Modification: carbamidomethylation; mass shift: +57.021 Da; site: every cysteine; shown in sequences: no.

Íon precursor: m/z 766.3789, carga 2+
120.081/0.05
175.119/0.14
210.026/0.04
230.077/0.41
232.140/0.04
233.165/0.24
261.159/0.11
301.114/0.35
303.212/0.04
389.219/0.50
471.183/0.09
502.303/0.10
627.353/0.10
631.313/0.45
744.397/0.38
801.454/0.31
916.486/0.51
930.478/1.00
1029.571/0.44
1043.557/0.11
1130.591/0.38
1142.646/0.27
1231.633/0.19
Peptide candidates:
* NDATSIWIAQAEGR (0.99)
Modified residues: none
Mass error: +0.4 ppm
Intensity explained: 57%
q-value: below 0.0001
Protein: Phospholipid/glycerol acyltransferase domain-containing protein (PP_0756, Q88PU2)
Protein's organism: Pseudomonas putida
Observed mass: 1530.743 Da
Order not fixed by the main ion series: N1-D2, A9-E12
Peak labels: 175.12 is y1 +R; 232.14 is y2 +G; 631.31 is y6; 744.40 is y7 +I; 930.48 is y8 +W; 1043.56 is y9 +I; 1130.59 is y10 +S; 1231.63 is y11 +T; 230.08 is b2 +ND; 301.11 is b3 +A; 471.18 is b5-H2O
Likely interfering peptide: LFQLLDGQLAEKR [z=2] - 261.16 is b2; 303.21 is y2; 389.22 is b3; 502.30 is b4; 801.45 is y7; 916.49 is y8; 1029.57 is y9; 1142.65 is y10

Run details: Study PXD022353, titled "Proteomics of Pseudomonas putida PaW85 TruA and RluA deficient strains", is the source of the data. The sample under study is from Pseudomonas putida KT2440. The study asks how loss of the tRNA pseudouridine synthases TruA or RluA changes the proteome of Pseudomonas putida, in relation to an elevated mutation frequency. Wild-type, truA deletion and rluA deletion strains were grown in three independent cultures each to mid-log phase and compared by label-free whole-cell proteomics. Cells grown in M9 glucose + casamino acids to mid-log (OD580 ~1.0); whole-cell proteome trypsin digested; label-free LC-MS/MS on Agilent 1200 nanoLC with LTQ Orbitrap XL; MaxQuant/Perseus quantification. Sample conditions: strain: PaW85 (KT2440 isogenic); material: whole cells; genotype: rluA deletion; medium: M9 glucose + casamino acids; time: mid-log phase. Peptides were produced with trypsin as the protease. Which instrument? LTQ Orbitrap XL.